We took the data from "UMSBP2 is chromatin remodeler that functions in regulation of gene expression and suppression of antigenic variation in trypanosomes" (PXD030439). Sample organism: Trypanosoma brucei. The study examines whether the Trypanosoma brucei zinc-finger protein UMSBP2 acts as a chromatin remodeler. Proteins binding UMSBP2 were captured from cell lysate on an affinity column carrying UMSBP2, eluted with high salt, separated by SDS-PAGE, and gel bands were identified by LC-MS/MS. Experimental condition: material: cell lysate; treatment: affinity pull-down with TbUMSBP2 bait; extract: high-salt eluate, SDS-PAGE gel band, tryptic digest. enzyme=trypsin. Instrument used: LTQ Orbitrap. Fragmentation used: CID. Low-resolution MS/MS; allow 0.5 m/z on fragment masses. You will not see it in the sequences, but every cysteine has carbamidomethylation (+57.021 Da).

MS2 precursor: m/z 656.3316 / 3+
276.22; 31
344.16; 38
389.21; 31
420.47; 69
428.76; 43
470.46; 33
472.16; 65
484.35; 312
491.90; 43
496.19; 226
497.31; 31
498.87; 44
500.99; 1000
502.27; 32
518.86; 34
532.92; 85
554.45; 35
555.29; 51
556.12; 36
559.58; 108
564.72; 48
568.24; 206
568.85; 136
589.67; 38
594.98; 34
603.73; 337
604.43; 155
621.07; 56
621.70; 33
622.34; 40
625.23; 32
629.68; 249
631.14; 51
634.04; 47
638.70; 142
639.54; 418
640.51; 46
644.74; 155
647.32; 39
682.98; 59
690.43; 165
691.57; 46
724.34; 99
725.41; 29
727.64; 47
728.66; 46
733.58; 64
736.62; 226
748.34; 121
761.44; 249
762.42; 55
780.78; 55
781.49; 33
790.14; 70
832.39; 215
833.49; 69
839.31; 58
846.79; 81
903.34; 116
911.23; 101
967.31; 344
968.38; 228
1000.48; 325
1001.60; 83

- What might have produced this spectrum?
  AGHMVPMDQPAAASTIIEK
ID confidence: 0.99

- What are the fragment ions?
  276.22: y2 | 389.21: y3 | 502.27: y4 | 690.43: y6 | 761.44: y7 | 832.39: y8 | 903.34: y9 | 1000.48: y10 | 500.99: y10++ | 622.34: y12++ | 736.62: y14++ | 496.19: b5 | 724.34: b7 | 839.31: b8 | 967.31: b9 | 484.35: b9++ | 532.92: b10++ | 568.24: b11++ | 603.73: b12++ | 639.54: b13++ | 846.79: b17++ | 911.23: b18++ or y17-H2O++ | 497.31: b5 M+1 | 691.57: y6 M+1 | 725.41: b7 M+1 | 762.42: y7 M+1 | 833.49: y8 M+1 | 968.38: b9 M+1 | 1001.60: y10 M+1

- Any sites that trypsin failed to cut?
  No missed sites.

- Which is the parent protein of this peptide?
  Carboxypeptidase (Tb10.70.7080, Q38CD5), residues 440 to 458 (shared; other genes: 2).

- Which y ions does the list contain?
  y2, y3, y4, y6, y7, y8, y9, y10, y12 and y14.

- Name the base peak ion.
  The peak at m/z 500.99 comes from y10++, that is, the last 10 residues (PAAASTIIEK), charge 2+.